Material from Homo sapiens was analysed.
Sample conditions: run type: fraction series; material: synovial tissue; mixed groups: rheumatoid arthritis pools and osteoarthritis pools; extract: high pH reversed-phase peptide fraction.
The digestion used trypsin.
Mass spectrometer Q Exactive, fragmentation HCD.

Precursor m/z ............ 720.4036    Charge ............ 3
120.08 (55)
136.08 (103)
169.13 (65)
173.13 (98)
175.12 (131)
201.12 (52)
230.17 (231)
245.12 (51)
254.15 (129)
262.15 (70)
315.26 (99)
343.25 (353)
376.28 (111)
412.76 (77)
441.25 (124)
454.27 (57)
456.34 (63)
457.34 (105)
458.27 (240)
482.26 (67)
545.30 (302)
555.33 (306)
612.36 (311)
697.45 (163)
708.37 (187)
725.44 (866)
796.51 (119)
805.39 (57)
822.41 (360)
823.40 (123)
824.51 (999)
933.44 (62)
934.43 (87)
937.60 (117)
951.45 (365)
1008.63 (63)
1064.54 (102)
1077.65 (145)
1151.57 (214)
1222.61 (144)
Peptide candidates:
#1 (tmt)-LPN(deam)GLVIASLENYSPVSR (98%)
PTMs: a TMT 6/10/11-plex tag on the N-terminus and deamidation on N3
Calculated monoisotopic mass: 2158.1837 Da
Precursor error: +2.5 ppm
Intensity explained: 89%
Bond coverage: 15 of 17
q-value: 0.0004
Protein match: Cytochrome b-c1 complex subunit 2, mitochondrial (UQCRC2, P22695)
Residues: 43-60
Species: Homo sapiens
Order not shown by the fragments: P2-N3, P15-V16
Assigned peaks: 824.51 b6, 725.44 b5, 951.45 y8, 822.41 y7, 343.25 b1, 612.36 b4, 555.33 b3, 545.30 y5, 458.27 y4, 230.17 tag ion, 1151.57 y10, 708.37 y6, 697.45 a5, 1077.65 b9-H2O, 1222.61 y11, 175.12 y1, 441.25 y4-NH3, 796.51 a6, 937.60 b7, 136.08 immonium Y, 1064.54 y9, 315.26 a1, 173.13 int SL-CO, 934.43 y8-NH3, 262.15 y2, 482.26 int PN(deam)GLV, 1008.63 b8, 933.44 y8-H2O, 805.39 y7-NH3, 201.12 int SL, 245.12 y2-NH3